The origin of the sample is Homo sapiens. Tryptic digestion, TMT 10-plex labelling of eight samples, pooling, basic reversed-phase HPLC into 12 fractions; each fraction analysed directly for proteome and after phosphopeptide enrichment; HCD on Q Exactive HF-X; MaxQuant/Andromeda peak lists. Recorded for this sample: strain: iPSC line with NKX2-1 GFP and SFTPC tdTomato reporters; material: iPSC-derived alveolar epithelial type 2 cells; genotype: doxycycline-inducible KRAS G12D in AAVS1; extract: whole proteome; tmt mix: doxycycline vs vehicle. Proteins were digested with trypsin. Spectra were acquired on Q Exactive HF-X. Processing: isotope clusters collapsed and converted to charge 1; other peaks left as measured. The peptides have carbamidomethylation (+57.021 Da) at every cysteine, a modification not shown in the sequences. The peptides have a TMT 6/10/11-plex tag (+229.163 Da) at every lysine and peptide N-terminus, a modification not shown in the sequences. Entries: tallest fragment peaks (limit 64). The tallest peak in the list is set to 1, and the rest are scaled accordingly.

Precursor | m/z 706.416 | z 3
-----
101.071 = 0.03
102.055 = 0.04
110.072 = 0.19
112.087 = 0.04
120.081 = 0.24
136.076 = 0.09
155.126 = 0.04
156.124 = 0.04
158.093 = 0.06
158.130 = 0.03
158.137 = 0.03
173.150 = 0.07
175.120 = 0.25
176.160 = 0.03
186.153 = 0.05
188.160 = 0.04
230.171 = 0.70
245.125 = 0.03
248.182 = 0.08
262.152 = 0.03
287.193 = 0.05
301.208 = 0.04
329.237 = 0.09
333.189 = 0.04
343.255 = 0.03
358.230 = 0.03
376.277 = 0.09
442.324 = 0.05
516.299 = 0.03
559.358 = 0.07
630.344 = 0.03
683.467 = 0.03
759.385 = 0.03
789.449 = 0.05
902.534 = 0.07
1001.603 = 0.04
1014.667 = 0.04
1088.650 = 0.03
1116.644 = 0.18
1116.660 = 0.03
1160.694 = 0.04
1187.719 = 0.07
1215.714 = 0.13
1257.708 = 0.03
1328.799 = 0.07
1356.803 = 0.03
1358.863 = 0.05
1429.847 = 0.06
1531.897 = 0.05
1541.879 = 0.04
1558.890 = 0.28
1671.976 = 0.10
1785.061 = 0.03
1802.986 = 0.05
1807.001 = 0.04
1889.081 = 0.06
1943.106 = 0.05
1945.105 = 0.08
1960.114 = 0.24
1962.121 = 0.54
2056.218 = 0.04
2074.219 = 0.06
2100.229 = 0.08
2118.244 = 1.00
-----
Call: GAGTNEKVLTEIIASR
Probability correct: 99%
PTMs: only the fixed ones
Elemental formula: C86[13C]8H163N23[15N]2O29
Theoretical neutral mass: 2116.2258 Da
Explained intensity: 41%
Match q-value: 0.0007
From protein: Annexin A5 (ANXA5, P08758)
Residues: 102-117
Taxon: Homo sapiens
Ions assigned:
- 102.055: E immonium
- 112.087: R-NH3 immonium
- 158.093: y1-NH3
- 175.120: y1
- 230.171: intact tag
- 245.125: y2-NH3
- 262.152: y2
- 287.193: b1
- 333.189: y3
- 358.230: b2
- 516.299: b4
- 559.358: y5
- 630.344: b5
- 759.385: b6
- 789.449: y7
- 902.534: y8
- 1001.603: y9
- 1088.650: a7
- 1116.644: b7
- 1187.719: a8
- 1215.714: b8
- 1328.799: b9
- 1358.863: y10
- 1429.847: b10
- 1558.890: b11
- 1671.976: b12
- 1785.061: b13